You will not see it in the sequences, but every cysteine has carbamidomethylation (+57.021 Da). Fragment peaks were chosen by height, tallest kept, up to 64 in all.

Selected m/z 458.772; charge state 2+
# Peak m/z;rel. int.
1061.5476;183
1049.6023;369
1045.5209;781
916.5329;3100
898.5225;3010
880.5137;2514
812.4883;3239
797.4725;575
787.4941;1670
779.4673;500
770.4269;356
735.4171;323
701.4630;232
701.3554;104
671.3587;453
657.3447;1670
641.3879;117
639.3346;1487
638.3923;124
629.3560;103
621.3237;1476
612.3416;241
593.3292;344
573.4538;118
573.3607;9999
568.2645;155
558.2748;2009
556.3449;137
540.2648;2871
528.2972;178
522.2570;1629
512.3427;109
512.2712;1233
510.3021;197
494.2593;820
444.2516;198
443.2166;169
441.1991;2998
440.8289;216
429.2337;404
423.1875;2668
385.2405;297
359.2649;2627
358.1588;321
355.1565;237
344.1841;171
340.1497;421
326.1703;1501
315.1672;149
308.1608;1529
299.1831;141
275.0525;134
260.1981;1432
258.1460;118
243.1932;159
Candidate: EK[hydroxyisobutyryl]DVVIK
Chance of being right: 85%
Next best: something else [15%]
Elemental formula: C41H73N9O14; Calculated mass: 915.5277 Da; Explained intensity: 56%; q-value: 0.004; From protein: Leucine-rich PPR motif-containing protein, mitochondrial (Lrpprc, Q6PB66); Protein positions: 775-781; Species: Mus musculus
Peaks accounted for: y2 (260.1981), b2-18 (326.1703), b2 (344.1841), y3 (359.2649), y6-18^2 (385.2405), K[hydroxyisobutyryl]DV internal (429.2337), b3-18 (441.1991), b4-18 (540.2648), b4 (558.2748), y5 (573.3607), b5-18 (639.3346), b5 (657.3447), b6 (770.4269), y6 (787.4941), p (916.5329)

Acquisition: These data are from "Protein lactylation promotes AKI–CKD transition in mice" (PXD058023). Sample: Mus musculus. Experimental condition: material: kidney. The digesting enzyme was trypsin. Note that the instrument was timsTOF Pro. These are deconvoluted peaks, so an ion of higher charge, the precursor included, can appear at its 1+ m/z.